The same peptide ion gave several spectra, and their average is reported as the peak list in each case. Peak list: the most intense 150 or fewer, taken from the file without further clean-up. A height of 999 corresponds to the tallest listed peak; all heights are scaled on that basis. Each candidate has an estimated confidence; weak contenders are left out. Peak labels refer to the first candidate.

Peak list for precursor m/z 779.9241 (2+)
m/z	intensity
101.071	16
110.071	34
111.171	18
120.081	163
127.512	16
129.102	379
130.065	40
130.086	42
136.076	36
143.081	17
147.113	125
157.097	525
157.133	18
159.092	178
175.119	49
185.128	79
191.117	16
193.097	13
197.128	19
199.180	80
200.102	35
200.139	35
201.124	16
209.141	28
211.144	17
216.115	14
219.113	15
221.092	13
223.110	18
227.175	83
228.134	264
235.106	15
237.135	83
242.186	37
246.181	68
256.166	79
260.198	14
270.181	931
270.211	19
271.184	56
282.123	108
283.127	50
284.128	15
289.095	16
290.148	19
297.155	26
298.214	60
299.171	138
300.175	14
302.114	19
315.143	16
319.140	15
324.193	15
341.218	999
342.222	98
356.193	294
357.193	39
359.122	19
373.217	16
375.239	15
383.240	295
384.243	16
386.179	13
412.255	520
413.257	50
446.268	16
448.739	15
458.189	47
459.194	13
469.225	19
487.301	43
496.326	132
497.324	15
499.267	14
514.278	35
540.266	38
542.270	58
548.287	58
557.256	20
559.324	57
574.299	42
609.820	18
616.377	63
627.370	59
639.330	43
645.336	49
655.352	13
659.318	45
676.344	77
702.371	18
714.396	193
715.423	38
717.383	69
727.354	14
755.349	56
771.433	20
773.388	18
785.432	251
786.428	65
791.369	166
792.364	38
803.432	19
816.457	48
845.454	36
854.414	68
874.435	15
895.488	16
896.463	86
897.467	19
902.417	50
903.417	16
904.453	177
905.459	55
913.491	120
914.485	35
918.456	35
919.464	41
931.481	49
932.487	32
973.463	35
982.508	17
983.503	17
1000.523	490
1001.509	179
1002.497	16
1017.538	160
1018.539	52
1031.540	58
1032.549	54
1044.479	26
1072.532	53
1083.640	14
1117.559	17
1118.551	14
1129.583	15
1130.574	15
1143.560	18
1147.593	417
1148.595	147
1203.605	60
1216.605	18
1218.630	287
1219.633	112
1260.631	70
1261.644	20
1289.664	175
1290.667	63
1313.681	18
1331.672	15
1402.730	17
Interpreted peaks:
mz,ion
147.113,y1 +K
246.181,y2 +V
383.240,y3 +H
496.326,y4 +I
627.370,y5 +M
714.396,y6 +S
785.432,y7 +A
913.491,y8 +Q
1000.523,y9 +S
1147.593,y10 +F
574.299,y10(2+)
1218.630,y11 +A
609.820,y11(2+)
1289.664,y12 +A
645.336,y12(2+)
157.097,b1 +[+43.0058]-L
270.181,b2 +L
341.218,b3 +A
412.255,b4 +A
559.324,b5 +F
845.454,b8 +SQA
130.086,y1-17
895.488,y8-18
896.463,y8-17
448.739,y8-17(2+)
982.508,y9-18
983.503,y9-17
1129.583,y10-18
129.102,a1
242.186,a2
143.081,internal AA
157.133,internal LA-28
185.128,internal LA
191.117,internal AF-28
200.102,internal QA
209.141,internal HV-28
219.113,internal AF
235.106,internal FS
237.135,internal HV
256.166,internal LAA
290.148,internal AAF
469.225,internal SMIH
101.071,imm. Q
110.071,imm. H
120.081,imm. F
271.184,b2 M+1
342.222,b3 M+1
384.243,y3 M+1
413.257,b4 M+1
497.324,y4 M+1
786.428,y7 M+1
897.467,y8-17 M+1
914.485,y8 M+1
1130.574,y10-18 M+1
1148.595,y10 M+1
1219.633,y11 M+1
1290.667,y12 M+1
Likeliest peptide: [+43.0058]-LLAAFSQASMIHVK, 99%
Formula: C70H115N19O19S
Order not fixed by the main ion series: none

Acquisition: Organism: Escherichia coli. Precursors were fragmented using HCD.